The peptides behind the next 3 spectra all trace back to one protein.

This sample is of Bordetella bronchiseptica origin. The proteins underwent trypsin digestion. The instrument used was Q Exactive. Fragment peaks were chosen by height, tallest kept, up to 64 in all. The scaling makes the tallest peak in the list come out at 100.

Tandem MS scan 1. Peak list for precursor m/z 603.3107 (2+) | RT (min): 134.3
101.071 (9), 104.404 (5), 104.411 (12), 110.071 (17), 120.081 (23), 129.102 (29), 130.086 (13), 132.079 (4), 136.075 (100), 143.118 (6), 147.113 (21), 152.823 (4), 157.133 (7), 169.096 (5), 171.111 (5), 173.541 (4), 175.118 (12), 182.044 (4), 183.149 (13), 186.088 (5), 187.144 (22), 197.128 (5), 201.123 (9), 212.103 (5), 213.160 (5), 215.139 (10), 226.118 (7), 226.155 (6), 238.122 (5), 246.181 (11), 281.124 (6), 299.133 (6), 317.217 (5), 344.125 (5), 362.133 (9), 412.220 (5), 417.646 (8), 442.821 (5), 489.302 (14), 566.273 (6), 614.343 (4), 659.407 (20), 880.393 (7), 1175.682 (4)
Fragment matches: y1 +K 147.113 | y2 +V 246.181 | y3 +A 317.217 | y5 +AT 489.302 | y7 +GI 659.407 | b3 +[Gln->pyro-Glu]-QSY 362.133 | y1-H2O 129.102 | y1-NH3 130.086 | b2-NH3 182.044 | b3-H2O 344.125 | GI-CO internal 143.118 | GI internal 171.111 | GQ internal 186.088 | immonium Q 101.071 | immonium Y 136.075
Match: [Gln->pyro-Glu]-QSYGQGIATAVK
Posterior probability: 99%

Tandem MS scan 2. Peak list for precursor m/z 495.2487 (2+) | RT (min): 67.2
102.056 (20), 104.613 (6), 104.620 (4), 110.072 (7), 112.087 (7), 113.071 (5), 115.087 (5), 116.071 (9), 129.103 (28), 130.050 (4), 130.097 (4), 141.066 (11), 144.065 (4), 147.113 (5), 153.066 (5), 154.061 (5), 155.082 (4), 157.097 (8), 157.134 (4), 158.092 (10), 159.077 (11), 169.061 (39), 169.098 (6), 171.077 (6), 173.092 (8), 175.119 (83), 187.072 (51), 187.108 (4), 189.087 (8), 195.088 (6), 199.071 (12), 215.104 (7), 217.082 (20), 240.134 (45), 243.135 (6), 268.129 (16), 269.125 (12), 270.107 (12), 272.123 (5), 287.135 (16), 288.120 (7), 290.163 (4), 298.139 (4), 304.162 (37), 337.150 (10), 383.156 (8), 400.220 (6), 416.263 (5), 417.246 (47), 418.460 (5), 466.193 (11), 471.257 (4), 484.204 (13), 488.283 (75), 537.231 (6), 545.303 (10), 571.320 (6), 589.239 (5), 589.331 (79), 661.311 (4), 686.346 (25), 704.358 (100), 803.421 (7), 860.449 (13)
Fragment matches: y1 +R 175.119 | y2 +E 304.162 | y3 +I 417.246 | y4 +A 488.283 | y5 +T 589.331 | y6 +D 704.358 | y7 +V 803.421 | y8 +G 860.449 | b2 +EG 187.072 | y1-NH3 158.092 | y2-NH3 287.135 | y3-NH3 400.220 | y4-NH3 471.257 | y5-H2O 571.320 | b2-H2O 169.061 | b3-H2O 268.129 | b4-H2O 383.156 | b5-H2O 484.204 | a1 102.056 | a2 159.077 | GV-CO internal 129.103 | TA-H2O internal 155.082 | GV internal 157.097 | TA internal 173.092 | VD-CO internal 187.108 | DT-CO internal 189.087 | DT-H2O internal 199.071 | VD internal 215.104 | DT internal 217.082 | IE internal 243.135 | DTA-H2O internal 270.107 | GVD internal 272.123 | DTA internal 288.120 | immonium R-NH3 112.087
Match: EGVDTAIER
Posterior probability: 99%

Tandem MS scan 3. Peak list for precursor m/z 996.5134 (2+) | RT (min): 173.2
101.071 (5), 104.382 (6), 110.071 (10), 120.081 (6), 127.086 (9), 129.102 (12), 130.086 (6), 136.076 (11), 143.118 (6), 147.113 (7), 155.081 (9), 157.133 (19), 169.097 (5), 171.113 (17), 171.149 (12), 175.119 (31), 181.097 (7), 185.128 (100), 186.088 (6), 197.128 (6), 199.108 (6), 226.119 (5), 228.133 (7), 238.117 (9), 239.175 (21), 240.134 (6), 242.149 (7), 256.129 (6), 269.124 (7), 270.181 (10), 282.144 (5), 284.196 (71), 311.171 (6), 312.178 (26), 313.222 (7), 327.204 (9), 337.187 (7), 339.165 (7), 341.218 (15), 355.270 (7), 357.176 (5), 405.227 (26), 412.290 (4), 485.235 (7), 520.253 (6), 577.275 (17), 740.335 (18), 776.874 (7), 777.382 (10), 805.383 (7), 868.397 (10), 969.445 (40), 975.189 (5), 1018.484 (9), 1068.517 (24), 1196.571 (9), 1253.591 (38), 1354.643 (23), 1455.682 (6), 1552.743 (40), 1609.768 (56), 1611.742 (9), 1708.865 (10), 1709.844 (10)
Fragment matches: y1 +R 175.119 | y3 +MV 405.227 | y4 +D 520.253 | y5 +G 577.275 | y6 +Y 740.335 | y7 +Q 868.397 | y8 +T 969.445 | y9 +V 1068.517 | y10 +Q 1196.571 | y11 +G 1253.591 | y12 +T 1354.643 | y13 +T 1455.682 | y14 +P 1552.743 | y14++ 776.874 | y15 +G 1609.768 | y15++ 805.383 | b2 +IA 185.128 | b3 +V 284.196 | a2 157.133 | GP-CO internal 127.086 | AV-CO internal 143.118 | GP internal 155.081 | AV internal 171.113 | PT-H2O internal 181.097 | GQ internal 186.088 | PT internal 199.108 | QV internal 228.133 | GPT-H2O internal 238.117 | GPT internal 256.129 | AVV internal 270.181 | AVVG internal 327.204 | GPTT internal 357.176 | PTTGQ internal 485.235 | immonium Q 101.071 | immonium Y 136.076 | y14++ isotope 777.382
Match: IAVVGPTTGQVTQYGDMVR
Posterior probability: 99%

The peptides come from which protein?
Leucine-, isoleucine-, valine-, threonine-, and alanine-binding protein (braC, A0ABR4RJI8).

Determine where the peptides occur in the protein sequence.
IAVVGPTTGQVTQYGDMVR (33-51), EGVDTAIER (52-60), QSYGQGIATAVK (177-188).

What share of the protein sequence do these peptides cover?
40 of the 375 residues, or 11%.